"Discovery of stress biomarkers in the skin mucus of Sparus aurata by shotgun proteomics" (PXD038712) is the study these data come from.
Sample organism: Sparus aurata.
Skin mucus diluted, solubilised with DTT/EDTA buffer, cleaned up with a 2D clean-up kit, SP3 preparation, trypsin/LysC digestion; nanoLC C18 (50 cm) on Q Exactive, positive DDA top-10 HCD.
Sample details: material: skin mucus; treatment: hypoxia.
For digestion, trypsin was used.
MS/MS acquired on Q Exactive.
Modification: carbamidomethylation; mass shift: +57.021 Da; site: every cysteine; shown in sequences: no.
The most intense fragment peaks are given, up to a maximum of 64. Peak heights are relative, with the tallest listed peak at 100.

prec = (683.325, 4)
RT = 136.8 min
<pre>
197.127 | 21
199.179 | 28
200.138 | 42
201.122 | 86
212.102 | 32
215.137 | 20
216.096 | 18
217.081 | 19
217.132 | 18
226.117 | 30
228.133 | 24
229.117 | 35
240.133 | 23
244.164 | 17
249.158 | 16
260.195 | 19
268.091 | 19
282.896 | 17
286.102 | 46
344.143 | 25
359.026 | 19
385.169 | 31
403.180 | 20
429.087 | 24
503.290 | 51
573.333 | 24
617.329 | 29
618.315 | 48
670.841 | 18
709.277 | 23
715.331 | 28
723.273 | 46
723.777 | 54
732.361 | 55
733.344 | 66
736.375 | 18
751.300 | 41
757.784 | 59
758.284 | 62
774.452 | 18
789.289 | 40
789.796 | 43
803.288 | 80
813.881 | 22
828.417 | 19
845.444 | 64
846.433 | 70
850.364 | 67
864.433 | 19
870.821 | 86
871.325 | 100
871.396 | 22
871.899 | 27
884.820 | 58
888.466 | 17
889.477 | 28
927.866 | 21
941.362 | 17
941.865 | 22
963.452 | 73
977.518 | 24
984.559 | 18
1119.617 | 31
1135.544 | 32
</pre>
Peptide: EKPFGETSLDGDNPEHIQWVFER (prob. 90%)
Mods: none
Share of listed intensity explained: 9%
Protein match: NEDD8-activating enzyme E1 catalytic subunit (UBA3, A0A671UFP8)
Location: 261-283
Taxon: Sparus aurata
Annotated peaks: 226.12: y_3(2+), 871.90: y_14(2+) 13C, 977.52: y_7, 240.13: b_2-H2O, 871.40: y_14(2+), 813.88: y_13(2+), 864.43: y_6, 670.84: y_10(2+), 736.38: y_5